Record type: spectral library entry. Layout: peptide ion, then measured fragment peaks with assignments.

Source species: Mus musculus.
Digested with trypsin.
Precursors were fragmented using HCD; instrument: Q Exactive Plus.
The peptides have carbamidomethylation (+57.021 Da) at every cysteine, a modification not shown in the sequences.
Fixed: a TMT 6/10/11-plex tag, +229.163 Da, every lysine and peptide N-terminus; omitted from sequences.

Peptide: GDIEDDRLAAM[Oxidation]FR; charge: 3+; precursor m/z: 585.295
1155.51=9.9%
1056.44=17.3%
1038.43=24.2%
969.41=11.6%
874.40=9.5% b6
809.38=34.2%
766.88=10.9%
759.37=42.8% b5
738.34=56.6%
731.88=7.6%
731.38=7.3% a5
710.35=12.4%
660.38=12.9% y6-CH4SO
644.83=8.8%
644.34=15.6% b4
643.33=12.0% b10^2+
575.28=60.4%
571.37=11.0%
563.96=57.7% prec-CH4SO^3+
547.29=17.7% y5-CH4SO
515.75=9.2% b7^2+
515.30=10.7% b3
505.32=10.0%
498.26=14.0% y8^2+
484.27=13.8%
477.32=11.9%
476.26=8.9% y4-CH4SO
474.21=8.2%
466.26=67.6% y8-CH4SO^2+
463.31=7.8%
439.70=10.4%
415.25=10.6%
408.74=35.6%
405.19=44.7%
402.22=36.2% b2
397.19=14.9%
376.27=53.7%
369.67=20.1%
358.23=14.7%
355.68=10.5%
330.23=8.6%
324.17=13.9%
305.16=7.5% y2-NH3
302.10=14.0%
272.12=9.6%
255.11=8.6%
248.18=7.5%
230.17=78.1% whole tag
215.10=11.1%
199.14=11.2%
187.11=7.7%
187.07=17.9%
175.12=41.5% y1
173.06=7.9%
171.15=14.1%
170.04=9.0%
158.09=16.7% y1-NH3
136.08=100.0%
133.04=23.4%
120.08=48.2% immonium F
115.09=10.6%
112.09=10.1% immonium R-NH3
110.07=31.0%
102.06=37.5% immonium E
Reliability: very strong

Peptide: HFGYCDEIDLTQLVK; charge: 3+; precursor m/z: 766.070
1366.59=7.5% b9
1138.48=11.8% b7
1022.54=15.6%
1009.44=11.0% b6
893.50=6.3%
817.53=12.6% y5
791.48=15.5%
780.42=14.6%
734.38=17.6% b4
716.48=14.7% y4
706.38=7.4% a4
704.45=5.8%
699.46=9.2% y4-NH3
683.80=28.0% b9^2+
651.38=6.6%
632.84=7.6%
626.29=5.5% b8^2+
588.43=37.9% y3
576.39=18.8%
571.32=16.9% b3
569.74=41.9% b7^2+
568.32=6.3%
555.75=11.1%
523.32=9.7%
514.30=12.4% b2
511.78=37.3%
505.22=49.4% b6^2+
504.33=7.3%
475.34=69.4% y2
463.31=37.2%
459.72=6.5%
447.71=5.0% b5^2+
447.25=15.4%
433.71=9.4%
424.25=6.1%
405.11=6.5% internal-CDE
390.71=38.9%
376.27=100.0% y1
367.23=29.5% b1
353.70=10.0%
339.23=5.9% a1
326.19=7.9%
312.15=6.1%
286.16=5.5% b3^2+
276.06=8.9% internal-CD
248.18=7.1%
245.08=8.5% internal-DE
243.13=11.5% internal-EI
242.15=6.8% internal-QL
230.17=57.5% whole tag
230.11=14.1% internal-TQ
229.12=7.5% internal-ID
225.12=8.3% internal-EI-H2O
216.10=6.3%
215.14=8.8% internal-LT
201.12=8.4% internal-ID-CO
197.13=15.6% internal-LT-H2O
159.09=4.9%
136.08=17.2% immonium Y
133.04=9.3% immonium C(cam)
120.08=7.5% immonium F
110.07=5.8% immonium H
102.06=8.3% immonium E
101.07=8.3% immonium Q
Reliability: very strong